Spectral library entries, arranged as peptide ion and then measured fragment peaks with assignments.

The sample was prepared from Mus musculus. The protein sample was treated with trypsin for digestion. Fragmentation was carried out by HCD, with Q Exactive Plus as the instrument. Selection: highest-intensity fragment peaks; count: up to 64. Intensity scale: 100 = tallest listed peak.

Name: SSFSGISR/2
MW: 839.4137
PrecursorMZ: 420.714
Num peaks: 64
60.045 15 a_1
70.066 24
72.081 41
74.061 11
84.045 16
84.081 17
86.097 71 immonium L/I
87.056 4
88.040 3
101.071 6
102.055 15
104.053 8
110.071 15
112.087 6 immonium R-17
120.081 100 immonium F
129.066 14
129.102 21
130.086 9
136.075 13
143.118 3 internal-GI-28
145.097 3
147.076 25 a_2
147.112 17
157.061 4 b_2-18
158.092 5 y_1-17
171.076 5
171.113 3 internal-GI
173.092 4
175.071 16 b_2
175.119 33 y_1
185.164 3
195.074 4
199.180 5
204.134 3
207.112 18 internal-SF-28
213.086 3
227.035 5
234.145 4
235.106 10 internal-SF
243.109 4
245.125 7 y_2-17
246.153 3
252.108 7
258.144 6 internal-SGI
262.151 5 y_2
304.128 8 b_3-18
308.655 6
354.172 3
372.188 4
375.234 3 y_3
389.213 11
409.218 5
432.255 34 y_4
480.256 8
488.281 8
500.286 3
501.282 3 y_5-18
519.288 66 y_5
582.287 3
593.346 5
596.242 3
613.353 5
616.304 4
666.355 28 y_6
ID confidence: 0.99

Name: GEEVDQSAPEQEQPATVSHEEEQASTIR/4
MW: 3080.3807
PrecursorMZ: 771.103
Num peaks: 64
227.102 16 internal-PE
240.098 10 internal-EQ-18
241.081 7
244.092 10 internal-DQ
244.128 5
252.134 6 internal-PAT-18
258.107 10 internal-EQ
270.145 9 internal-PAT
313.113 5
316.113 28 b_3
355.161 22 internal-PEQ
384.151 6
386.166 5 internal-QEQ
387.186 5 a_4
415.182 8 b_4
439.144 5
476.280 11 y_4
484.203 18 internal-PEQE
501.230 12
538.213 4
547.318 10 y_5
552.276 7 y_15^3+
555.239 6
593.301 4 internal-PATVSH
595.236 5
600.287 9 y_10^2+
612.260 24 internal-PEQEQ
643.800 11 y_11^2+
658.263 4 b_6
675.381 7 y_6
683.294 5
722.344 5
735.348 5 y_13-17^2+
743.860 14 y_13^2+
744.360 17 y_13^2+ isotope
745.308 5 b_7
750.355 9
751.010 5
756.023 15 y_20^3+
779.380 12 y_14^2+
779.702 4 y_21^3+
798.324 8 b_8-18
804.425 11 y_7
816.335 9 b_8
818.898 7 y_15-18^2+
827.903 100 y_15^2+
882.929 8 y_16-18^2+
883.423 26 y_16-17^2+
897.387 4
933.461 16 y_8
938.934 5
956.458 9 y_17^2+
1011.974 13 y_18-17^2+
1020.484 6 y_18^2+
1062.504 21 y_9
1085.001 5 y_19^2+
1125.531 7
1133.531 13 y_20^2+
1199.562 17 y_10
1200.585 7
1286.596 30 y_11
1385.667 6 y_12
1486.709 6 y_13
1654.811 9 y_15
ID confidence: 0.99

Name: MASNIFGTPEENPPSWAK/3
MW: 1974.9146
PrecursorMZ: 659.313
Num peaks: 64
136.076 20
141.102 10
147.113 14 y_1
159.091 9 immonium W
169.097 8
175.090 13 a_2
175.119 7
187.143 6
197.128 7
199.107 21 internal-TP
200.139 7 y_2-18
202.082 10 internal-SN
203.084 11 b_2
213.086 6
215.139 7
218.150 7 y_2
223.107 58
227.102 34 internal-PE
251.102 33
260.197 8
298.139 7
315.166 7 internal-SNI
326.171 6
339.663 9
343.186 16 y_6^2+
353.156 6
356.146 16 internal-PEE
380.145 33
386.203 6 internal-ASNI
398.166 22
404.161 7 b_4
404.228 7 y_3
468.224 7 internal-PPSW
469.241 7
470.184 12 internal-PEEN
489.250 8 a_5
491.261 7 y_4
493.229 6
497.234 18
500.215 6 b_5-17
517.244 13 b_5
539.261 6 internal-PPSWA
557.272 10
577.776 17 y_10^2+
580.268 6
588.314 31 y_5
610.324 11
667.352 9 y_6-18
676.334 6
685.366 100 y_6
693.358 20
799.409 19 y_7
805.362 6 b_8-17
806.451 6
822.382 6 b_8
837.478 6
890.383 6
904.470 7
928.452 13 y_8
989.461 6
1040.466 6 y_9-17
1057.496 14 y_9
1128.599 13
1154.552 16 y_10
ID confidence: 0.99

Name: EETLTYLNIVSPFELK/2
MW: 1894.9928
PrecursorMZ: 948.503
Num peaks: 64
136.075 29 immonium Y
147.112 16 y_1
175.118 9
187.143 17 internal-TL-28
197.128 11 internal-TL-18
213.087 13
215.138 19 internal-TL
217.133 10 internal-PF-28
228.133 10 internal-LN
231.096 19 a_2
237.122 10 internal-TY-28
241.081 20 b_2-18
245.128 12 internal-PF
249.160 6
259.092 22 b_2
260.197 18 y_2
265.117 9 internal-TY
298.175 20 internal-TLT-18
314.135 6
316.186 9 internal-TLT
324.118 22
326.170 6
332.160 8 internal-SPF
342.129 57 b_3-18
360.139 33 b_3
360.190 7
371.228 14 y_3-18
374.170 30 internal-PFE
389.238 11 y_3
391.196 8 internal-YLN
409.207 16
427.218 17
437.202 7
443.181 6
445.229 7 a_4
455.211 14 b_4-18
461.195 16
473.228 7 b_4
487.256 16 internal-PFEL
520.237 7
538.249 32
556.259 26 b_5-18
560.275 7
574.276 18 b_5
588.229 7
605.330 9
633.359 100 y_5
673.340 6
701.309 19
718.423 10
719.317 13 b_6-18
720.393 88 y_6
737.339 8 b_6
819.458 56 y_7
832.405 7 b_7-18
932.548 24 y_8
1046.586 67 y_9
1059.540 7 b_9-18
1159.670 57 y_10
1162.661 11
1322.730 44 y_11
1392.714 7
1423.781 43 y_12
1536.853 6 y_13
ID confidence: 0.99

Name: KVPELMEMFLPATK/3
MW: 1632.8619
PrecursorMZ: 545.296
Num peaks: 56
120.081 100 immonium F
123.041 8
123.080 9
129.102 40 y_1-18
130.086 6 y_1-17
136.075 42
139.786 5
147.112 23 y_1
157.134 7
159.091 8
169.098 6
171.113 6
173.127 5
175.119 19
183.149 7
185.164 7
187.070 6
199.179 8
201.123 8
219.290 8
227.103 11
230.149 6 y_2-18
233.165 25
243.108 7
248.161 9 y_2
251.125 6
251.150 24
261.159 11
270.144 6 internal-PAT
283.143 5
311.142 7
340.186 20 internal-PEL
380.160 12
394.213 6
398.218 27
416.250 56 y_4
445.277 6
454.270 7 b_4
459.214 6
471.225 9 b_8-17^2+
476.285 6
529.338 12 y_5
566.759 7
567.347 8 b_5
573.334 12
600.265 10
603.314 11
676.400 22 y_6
681.360 8 b_6-17
692.315 8
698.394 7 b_6
730.408 8
802.230 6
827.442 8 b_7
829.477 7
975.464 6
ID confidence: 0.99

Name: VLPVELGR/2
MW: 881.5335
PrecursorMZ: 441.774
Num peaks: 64
66.127 4
70.066 92 immonium P
72.081 43 immonium V
74.060 7
74.488 3
84.045 7 immonium E-18
84.081 13
86.097 100 immonium L/I
87.056 5
88.039 4
101.071 4
102.055 8 immonium E
104.053 5
110.071 6
112.087 3 immonium R-17
115.086 3
120.081 40
129.065 3
129.102 17
130.086 5
131.117 4
136.075 16
143.117 3
147.076 4
147.112 8
158.092 4 y_1-17
159.076 4
169.133 45 internal-PV-28
173.128 9
175.118 18 y_1
183.148 4
185.164 54 a_2
191.117 5
197.128 24 internal-PV
199.106 3
201.123 4
213.159 14 b_2
221.128 4
225.123 3
227.101 6
229.154 15
232.139 4 y_2
234.144 4
242.149 9
260.197 3
326.170 7 internal-PVE
335.697 62 y_6^2+
342.705 4
345.223 15 y_3
451.759 4
456.254 4 y_4-18
474.265 63 y_4
489.239 7
512.304 3
550.336 3
560.271 4
563.329 8
573.333 36 y_5
587.353 3
663.356 3
665.358 9
670.385 71 y_6
684.400 5
736.397 3
ID confidence: 0.99